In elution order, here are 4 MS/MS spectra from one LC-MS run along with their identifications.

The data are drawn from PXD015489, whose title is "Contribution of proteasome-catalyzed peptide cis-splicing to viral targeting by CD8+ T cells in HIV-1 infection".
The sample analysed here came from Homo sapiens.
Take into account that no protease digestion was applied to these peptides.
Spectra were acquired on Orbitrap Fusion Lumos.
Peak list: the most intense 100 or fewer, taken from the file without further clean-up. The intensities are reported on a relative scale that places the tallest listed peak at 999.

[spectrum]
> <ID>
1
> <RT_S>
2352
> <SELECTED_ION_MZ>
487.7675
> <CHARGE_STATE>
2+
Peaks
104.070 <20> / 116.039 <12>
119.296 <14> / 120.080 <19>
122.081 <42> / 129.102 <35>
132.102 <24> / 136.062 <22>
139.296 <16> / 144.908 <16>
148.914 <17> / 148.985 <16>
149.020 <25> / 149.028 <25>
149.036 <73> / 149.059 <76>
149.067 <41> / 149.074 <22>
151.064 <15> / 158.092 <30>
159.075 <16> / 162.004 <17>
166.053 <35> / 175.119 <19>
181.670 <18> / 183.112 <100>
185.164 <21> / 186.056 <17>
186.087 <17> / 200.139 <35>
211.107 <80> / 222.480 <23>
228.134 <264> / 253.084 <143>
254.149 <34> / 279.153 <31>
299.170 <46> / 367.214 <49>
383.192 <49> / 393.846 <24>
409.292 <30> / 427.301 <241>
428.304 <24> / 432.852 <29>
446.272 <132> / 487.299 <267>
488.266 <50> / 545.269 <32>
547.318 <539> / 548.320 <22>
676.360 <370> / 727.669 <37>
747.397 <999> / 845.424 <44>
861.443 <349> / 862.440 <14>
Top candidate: LNAETSRAL - very high, 98%
Modifications: none
Calculated mass: 973.5193 Da
Protein's organism: Homo sapiens
Residues whose order the peaks leave open: S6-A8
Interpreted peaks:
- y1, 132.102
- int(NA-CO), 158.092
- int(NA), 186.087
- a2, 200.139
- b2-NH3, 211.107
- b2, 228.134
- b3, 299.170
- y4, 446.272
- y5, 547.318
- y5 iso1, 548.320
- y6, 676.360
- y7, 747.397
- y8, 861.443
- y8 iso1, 862.440

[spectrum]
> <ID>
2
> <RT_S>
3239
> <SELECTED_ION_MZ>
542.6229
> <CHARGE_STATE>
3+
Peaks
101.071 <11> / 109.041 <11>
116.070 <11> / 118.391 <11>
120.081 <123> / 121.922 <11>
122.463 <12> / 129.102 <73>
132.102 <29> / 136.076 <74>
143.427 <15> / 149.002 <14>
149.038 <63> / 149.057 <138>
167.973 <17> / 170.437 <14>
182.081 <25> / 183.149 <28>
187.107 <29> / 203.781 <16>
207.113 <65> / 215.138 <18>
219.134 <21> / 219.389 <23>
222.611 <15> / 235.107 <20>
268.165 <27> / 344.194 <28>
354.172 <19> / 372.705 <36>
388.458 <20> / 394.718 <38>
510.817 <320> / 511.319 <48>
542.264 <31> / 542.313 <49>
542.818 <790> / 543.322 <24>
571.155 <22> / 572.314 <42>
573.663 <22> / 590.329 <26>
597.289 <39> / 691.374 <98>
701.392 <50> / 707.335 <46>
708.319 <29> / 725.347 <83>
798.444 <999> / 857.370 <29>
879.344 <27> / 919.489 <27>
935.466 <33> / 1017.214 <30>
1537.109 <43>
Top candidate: FSNKITPIQSKEAY - very high, 99%
Modifications: none
Calculated mass: 1624.8461 Da
Protein's organism: Homo sapiens
Residues whose order the peaks leave open: F1-S2, N3-I5, S10-A13
Interpreted peaks:
- Imm-Q, 101.071
- Imm-F, 120.081
- Imm-Y, 136.076
- y1, 182.081
- a2, 207.113
- b2, 235.107
- int(QSK), 344.194
- y6-H2O^2, 354.172
- b7^2, 394.718
- b5-H2O, 572.314
- b5, 590.329
- y5, 597.289
- b6, 691.374
- y6-H2O, 707.335
- y6-NH3, 708.319
- y6, 725.347

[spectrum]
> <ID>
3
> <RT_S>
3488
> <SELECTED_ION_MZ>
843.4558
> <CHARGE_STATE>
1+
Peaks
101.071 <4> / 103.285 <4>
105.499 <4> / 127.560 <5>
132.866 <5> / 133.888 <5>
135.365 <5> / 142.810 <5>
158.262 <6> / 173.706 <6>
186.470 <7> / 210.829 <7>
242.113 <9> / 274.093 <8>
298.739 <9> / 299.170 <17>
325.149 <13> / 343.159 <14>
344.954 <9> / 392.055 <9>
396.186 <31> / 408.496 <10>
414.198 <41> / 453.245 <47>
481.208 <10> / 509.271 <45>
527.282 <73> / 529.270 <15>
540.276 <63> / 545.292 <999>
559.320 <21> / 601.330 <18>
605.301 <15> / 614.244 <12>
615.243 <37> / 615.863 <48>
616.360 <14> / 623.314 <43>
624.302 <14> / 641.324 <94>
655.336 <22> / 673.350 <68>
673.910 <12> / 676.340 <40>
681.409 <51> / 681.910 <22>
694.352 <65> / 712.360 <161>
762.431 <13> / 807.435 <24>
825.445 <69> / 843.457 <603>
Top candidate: LGQPGSTAL - very high, 98%
Modifications: none
Calculated mass: 842.4498 Da
Protein's organism: Homo sapiens
Residues whose order the peaks leave open: L1-G2, P4-G5
Interpreted peaks:
- Imm-Q, 101.071
- int(PGS), 242.113
- b3, 299.170
- int(PGST), 343.159
- int(PGSTA), 414.198
- b5, 453.245
- y6-H2O, 527.282
- b6, 540.276
- y6, 545.292
- b7-H2O, 623.314
- b7-NH3, 624.302
- b7, 641.324
- y7-H2O, 655.336
- y7, 673.350
- b8-H2O, 694.352
- b8, 712.360
- parent-H2O, 825.445
- parent, 843.457

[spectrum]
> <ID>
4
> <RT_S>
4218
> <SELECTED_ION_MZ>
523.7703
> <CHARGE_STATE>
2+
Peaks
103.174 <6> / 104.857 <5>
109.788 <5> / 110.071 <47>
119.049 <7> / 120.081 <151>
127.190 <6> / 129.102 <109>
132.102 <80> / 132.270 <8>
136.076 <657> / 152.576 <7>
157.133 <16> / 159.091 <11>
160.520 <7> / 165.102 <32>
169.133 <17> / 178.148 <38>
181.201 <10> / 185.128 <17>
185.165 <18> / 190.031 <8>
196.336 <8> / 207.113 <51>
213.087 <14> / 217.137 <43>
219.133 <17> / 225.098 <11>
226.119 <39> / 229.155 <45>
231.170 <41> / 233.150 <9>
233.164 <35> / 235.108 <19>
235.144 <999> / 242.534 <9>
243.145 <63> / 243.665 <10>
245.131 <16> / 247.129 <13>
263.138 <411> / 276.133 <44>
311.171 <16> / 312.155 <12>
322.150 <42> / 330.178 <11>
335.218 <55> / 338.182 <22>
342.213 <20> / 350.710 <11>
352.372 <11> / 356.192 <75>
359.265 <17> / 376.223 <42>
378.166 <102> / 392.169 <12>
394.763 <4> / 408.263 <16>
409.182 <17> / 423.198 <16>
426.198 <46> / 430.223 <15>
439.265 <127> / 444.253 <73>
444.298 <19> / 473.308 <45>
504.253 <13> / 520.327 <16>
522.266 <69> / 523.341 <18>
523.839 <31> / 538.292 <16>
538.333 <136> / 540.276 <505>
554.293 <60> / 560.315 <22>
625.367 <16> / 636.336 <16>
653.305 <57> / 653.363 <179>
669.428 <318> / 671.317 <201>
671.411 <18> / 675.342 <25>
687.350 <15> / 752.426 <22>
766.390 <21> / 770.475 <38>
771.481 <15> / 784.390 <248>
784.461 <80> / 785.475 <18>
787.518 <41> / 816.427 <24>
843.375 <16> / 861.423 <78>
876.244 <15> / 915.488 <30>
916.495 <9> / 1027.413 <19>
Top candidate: YVIMPSHSL - high, 95%
Modifications: none
Calculated mass: 1045.5267 Da
Protein's organism: Homo sapiens
Residues whose order the peaks leave open: Y1-V2, P5-S6
Interpreted peaks:
- Imm-H, 110.071
- y1, 132.102
- Imm-Y, 136.076
- y2, 219.133
- int(SH), 225.098
- a2, 235.144
- b2-H2O, 245.131
- b2, 263.138
- int(PSH), 322.150
- y3-H2O, 338.182
- y3, 356.192
- b3, 376.223
- int(PSHS), 409.182
- y5, 540.276
- y6-H2O, 653.305
- y6, 671.317
- y7-H2O, 766.390
Likely interfering peptide: YVDPVNKVL/2 at m/z 523.80, with y2 231.170, y3 359.265, b3 378.166, y4 473.308, y6 669.428, b7 816.427, b8 915.488